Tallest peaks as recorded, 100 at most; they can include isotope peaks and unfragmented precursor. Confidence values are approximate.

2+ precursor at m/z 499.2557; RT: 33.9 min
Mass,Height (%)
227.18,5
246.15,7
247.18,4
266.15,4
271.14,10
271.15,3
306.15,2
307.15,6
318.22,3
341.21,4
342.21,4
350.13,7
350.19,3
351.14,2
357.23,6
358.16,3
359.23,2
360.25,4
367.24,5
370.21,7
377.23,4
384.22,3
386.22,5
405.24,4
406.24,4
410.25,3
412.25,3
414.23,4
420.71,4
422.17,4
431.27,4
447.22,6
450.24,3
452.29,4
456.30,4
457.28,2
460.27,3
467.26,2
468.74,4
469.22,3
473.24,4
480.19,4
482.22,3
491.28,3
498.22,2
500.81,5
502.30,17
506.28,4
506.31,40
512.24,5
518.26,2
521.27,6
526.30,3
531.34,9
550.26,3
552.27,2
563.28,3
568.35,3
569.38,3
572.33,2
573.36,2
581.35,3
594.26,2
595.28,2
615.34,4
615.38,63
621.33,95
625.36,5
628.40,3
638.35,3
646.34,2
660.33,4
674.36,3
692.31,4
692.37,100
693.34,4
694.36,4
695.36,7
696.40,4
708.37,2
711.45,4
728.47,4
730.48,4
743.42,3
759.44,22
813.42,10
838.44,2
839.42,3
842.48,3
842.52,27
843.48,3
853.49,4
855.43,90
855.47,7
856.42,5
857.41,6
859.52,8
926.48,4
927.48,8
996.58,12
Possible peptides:
1. AAYADFLAR [almost certain, 99%]
Modified residues: none
Theoretical neutral mass: 996.5029 Da
Error: -6.0 ppm
Intensity explained: 43%
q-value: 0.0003
From protein: DNA mismatch repair protein MutL (mutL, B8H173)
Observed mass: 996.497 Da
Residues the ladder does not order: A8-R9
Peak identities: 692.37 y(6), 621.33 y(5), 855.43 y(7), 506.31 y(4), 246.15 y(2), 350.13 internal YAD, 447.22 internal ADFL, 342.21 y(3)-NH3, 926.48 y(8), 674.36 y(6)-H2O, 359.23 y(3), 306.15 b(3)
Likely interfering peptide: GVNILANAVK (2+, m/z 499.80): 271.14 b(3), 502.30 y(5), 568.35 b(6), 615.38 y(6), 728.47 y(7)

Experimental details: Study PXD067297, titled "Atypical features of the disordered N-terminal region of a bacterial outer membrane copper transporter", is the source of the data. The analysed material came from Caulobacter vibrioides NA1000. The sample: strain: NA1000; medium: PYE. Proteins were cut into peptides with trypsin. MS instrument: timsTOF Pro.